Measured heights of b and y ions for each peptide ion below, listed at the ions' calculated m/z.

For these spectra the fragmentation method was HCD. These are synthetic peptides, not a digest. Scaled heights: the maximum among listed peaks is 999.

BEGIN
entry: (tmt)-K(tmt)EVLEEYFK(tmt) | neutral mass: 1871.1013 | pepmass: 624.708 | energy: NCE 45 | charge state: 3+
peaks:
#1 294.218; I=140 = b1^2
#2 358.739; I=999 = b2^2
#3 376.276; I=450 = y1
#4 408.273; I=420 = b3^2
#5 464.815; I=220 = b4^2
#6 523.344; I=390 = y2
#7 529.337; I=360 = b5^2
#8 587.428; I=140 = b1
#9 593.858; I=220 = b6^2
#10 675.389; I=30 = b7^2
#11 686.407; I=200 = y3
#12 716.471; I=210 = b2
#13 815.539; I=90 = b3
#14 928.623; I=80 = b4
#15 944.493; I=90 = y5
#16 1057.666; I=130 = b5
#17 1156.645; I=20 = y7
#18 1186.708; I=80 = b6
#19 1285.688; I=20 = y8
#20 1349.772; I=10 = b7
END

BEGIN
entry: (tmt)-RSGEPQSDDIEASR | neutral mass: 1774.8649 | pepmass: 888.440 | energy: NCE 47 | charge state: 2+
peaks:
#1 175.119; I=929 = y1
#2 262.151; I=170 = y2
#3 333.188; I=639 = y3
#4 386.271; I=260 = b1
#5 403.188; I=40 = y7^2
#6 462.231; I=130 = y4
#7 473.303; I=30 = b2
#8 486.259; I=30 = b7^2
#9 530.325; I=90 = b3
#10 543.773; I=330 = b8^2
#11 575.315; I=849 = y5
#12 601.286; I=999 = b9^2
#13 657.828; I=40 = b10^2
#14 659.367; I=390 = b4
#15 690.342; I=330 = y6
#16 722.349; I=40 = b11^2
#17 756.420; I=70 = b5
#18 805.369; I=30 = y7
#19 884.479; I=30 = b6
#20 892.401; I=50 = y8
#21 971.511; I=40 = b7
#22 1086.538; I=120 = b8
#23 1117.512; I=140 = y10
#24 1201.565; I=170 = b9
#25 1390.608; I=30 = y13
END

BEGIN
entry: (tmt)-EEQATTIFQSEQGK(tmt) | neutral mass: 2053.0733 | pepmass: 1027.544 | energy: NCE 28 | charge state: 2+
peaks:
#1 359.213; I=320 = b1
#2 376.276; I=200 = y1
#3 433.297; I=440 = y2
#4 488.255; I=500 = b2
#5 561.356; I=440 = y3
#6 616.314; I=350 = b3
#7 687.351; I=460 = b4
#8 690.398; I=180 = y4
#9 777.430; I=450 = y5
#10 788.399; I=290 = b5
#11 889.446; I=330 = b6
#12 905.489; I=320 = y6
#13 1002.531; I=709 = b7
#14 1052.557; I=999 = y7
#15 1149.599; I=270 = b8
#16 1165.641; I=240 = y8
#17 1266.689; I=320 = y9
#18 1277.657; I=200 = b9
#19 1364.690; I=90 = b10
#20 1367.737; I=330 = y10
#21 1438.774; I=230 = y11
#22 1493.732; I=170 = b11
#23 1566.833; I=140 = y12
#24 1695.875; I=60 = y13
END

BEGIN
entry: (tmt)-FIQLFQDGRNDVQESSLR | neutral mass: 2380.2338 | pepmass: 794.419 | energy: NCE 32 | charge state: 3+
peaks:
#1 175.119; I=294 = y1
#2 377.239; I=176 = b1
#3 462.267; I=235 = y4
#4 490.323; I=118 = b2
#5 618.381; I=176 = b3
#6 630.818; I=999 = y11^2
#7 719.368; I=59 = y6
#8 731.465; I=176 = b4
#9 782.409; I=294 = b11^2
#10 818.437; I=235 = y7
#11 878.534; I=59 = b5
#12 1004.010; I=118 = b15^2
#13 1047.506; I=59 = y9
#14 1121.619; I=176 = b7
END

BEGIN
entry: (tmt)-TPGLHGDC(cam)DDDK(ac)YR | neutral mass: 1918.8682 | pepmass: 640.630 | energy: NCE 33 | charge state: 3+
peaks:
#1 175.119; I=130 = y1
#2 331.218; I=130 = b1
#3 338.182; I=50 = y2
#4 368.221; I=470 = b5^2
#5 396.732; I=210 = b6^2
#6 454.245; I=340 = b7^2
#7 485.292; I=140 = b3
#8 507.203; I=30 = y7^2
#9 508.288; I=170 = y3
#10 534.261; I=80 = b8^2
#11 591.774; I=180 = b9^2
#12 593.227; I=20 = y9^2
#13 598.376; I=999 = b4
#14 623.315; I=210 = y4
#15 649.288; I=160 = b10^2
#16 661.757; I=390 = y10^2
#17 706.801; I=150 = b11^2
#18 735.435; I=100 = b5
#19 738.342; I=150 = y5
#20 791.854; I=80 = b12^2
#21 795.336; I=80 = y13^2
#22 853.369; I=110 = y6
#23 1013.399; I=150 = y7
#24 1128.426; I=100 = y8
#25 1185.448; I=440 = y9
END